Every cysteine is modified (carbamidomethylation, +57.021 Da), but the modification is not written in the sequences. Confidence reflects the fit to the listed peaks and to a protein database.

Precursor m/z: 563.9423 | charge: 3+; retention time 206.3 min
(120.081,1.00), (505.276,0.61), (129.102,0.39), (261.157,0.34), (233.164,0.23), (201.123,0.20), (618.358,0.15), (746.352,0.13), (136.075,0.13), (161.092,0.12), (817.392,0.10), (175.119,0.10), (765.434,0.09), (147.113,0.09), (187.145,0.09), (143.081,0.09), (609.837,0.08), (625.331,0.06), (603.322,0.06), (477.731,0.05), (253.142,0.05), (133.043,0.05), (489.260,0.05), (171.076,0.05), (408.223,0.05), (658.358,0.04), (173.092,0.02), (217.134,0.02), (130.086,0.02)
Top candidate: FLMTSAGGCFLPFGGK (highly likely, 90%)
Calculated monoisotopic mass: 1688.8055 Da; Mass error: -0.2 ppm; From protein: Uncharacterized protein (PP_2294, Q88KJ6); Protein positions: 125-140; Taxon: Pseudomonas putida; Observed mass: 1688.805 Da; Residues whose order the peaks leave open: F1-L2, M3-C9, F13-G15
Marked peaks: 147.113 is y1+ +K; 408.223 is y4+ +FGG; 505.276 is y5+ +P; 253.142 is y5++; 618.358 is y6+ +L; 765.434 is y7+ +F; 261.157 is b2+ +FL; 129.102 is y1-H2O+; 130.086 is y1-NH3+; 233.164 is a2+; 120.081 is Imm-F; 133.043 is Imm-C(cam)

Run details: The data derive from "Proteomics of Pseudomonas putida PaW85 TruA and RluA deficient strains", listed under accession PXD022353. Material from Pseudomonas putida KT2440 was analysed. Conditions of this sample: strain: PaW85 (KT2440 isogenic); material: whole cells; genotype: rluA deletion; medium: M9 glucose + casamino acids; time: mid-log phase. The proteins had been digested by trypsin. Spectra from LTQ Orbitrap XL.